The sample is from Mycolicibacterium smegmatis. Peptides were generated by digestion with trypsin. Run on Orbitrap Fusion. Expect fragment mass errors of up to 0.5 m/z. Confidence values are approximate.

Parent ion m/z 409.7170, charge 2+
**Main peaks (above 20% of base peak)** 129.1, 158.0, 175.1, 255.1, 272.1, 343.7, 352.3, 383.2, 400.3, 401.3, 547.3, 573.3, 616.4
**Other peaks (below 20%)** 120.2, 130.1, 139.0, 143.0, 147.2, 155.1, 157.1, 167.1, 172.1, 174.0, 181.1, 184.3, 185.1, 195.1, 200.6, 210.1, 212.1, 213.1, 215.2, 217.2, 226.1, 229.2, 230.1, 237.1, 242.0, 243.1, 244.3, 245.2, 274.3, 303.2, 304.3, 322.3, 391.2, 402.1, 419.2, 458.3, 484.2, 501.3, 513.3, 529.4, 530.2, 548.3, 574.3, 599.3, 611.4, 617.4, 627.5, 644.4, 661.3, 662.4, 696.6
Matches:
#1 DRFPGAR	0.99
Mods: none; Elemental formula: C35H55N13O10; Monoisotopic mass: 817.4195 Da; Mass error: -0.0 ppm; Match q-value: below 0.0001; From protein: HAD-superfamily hydrolase, subfamily IIA (MSMEI_0846, I7G2K2); Order not fixed by the main ion series: none
Peak labels:
imm. F 120.2
y1-H2O 157.1
y1 175.1
y4^2 200.6
y2-NH3 229.2
b2-NH3 255.1
b2 272.1
y5^2 274.3
y3 303.2
y6^2 352.3
y4-NH3 383.2
a3 391.2
y4 400.3
y4 M+1 401.3
b3 419.2
y5 547.3
y5 M+1 548.3
b5 573.3
b5 M+1 574.3
b6 644.4